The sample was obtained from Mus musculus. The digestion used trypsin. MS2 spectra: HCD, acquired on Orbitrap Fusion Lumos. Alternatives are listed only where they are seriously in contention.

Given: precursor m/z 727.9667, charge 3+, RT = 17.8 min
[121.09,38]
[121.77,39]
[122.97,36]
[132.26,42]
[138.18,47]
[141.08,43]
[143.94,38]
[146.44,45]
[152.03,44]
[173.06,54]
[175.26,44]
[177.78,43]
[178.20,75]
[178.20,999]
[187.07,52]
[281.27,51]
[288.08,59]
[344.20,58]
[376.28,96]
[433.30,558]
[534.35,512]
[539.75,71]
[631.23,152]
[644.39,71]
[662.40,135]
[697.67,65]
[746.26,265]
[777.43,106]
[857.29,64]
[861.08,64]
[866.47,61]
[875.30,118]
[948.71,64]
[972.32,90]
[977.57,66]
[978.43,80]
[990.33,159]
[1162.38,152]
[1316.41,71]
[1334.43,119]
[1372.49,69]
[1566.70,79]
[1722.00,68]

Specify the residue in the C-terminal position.
Residue: lysine (K).

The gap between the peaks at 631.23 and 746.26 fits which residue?
Gap: 115.03 | Match: aspartate (D) | Residue mass: 115.03

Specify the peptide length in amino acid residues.
Peptide length = 19 residues.

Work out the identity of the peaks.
{"y2": 433.30, "y3": 534.35, "b6": 746.26, "b8": 990.33, "b10": 1162.38, "b5": 631.23, "y5": 662.40, "b12": 1334.43, "b7": 875.30, "y6": 777.43, "y1": 376.28, "b8-H2O": 972.32, "y5-H2O": 644.39, "b12-H2O": 1316.41, "b7-H2O": 857.29, "int DGD": 288.08, "int DG": 173.06, "int DA": 187.07}

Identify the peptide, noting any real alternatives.
ERDDDDEDGDGDADGATGK[TMT6plex] (99%)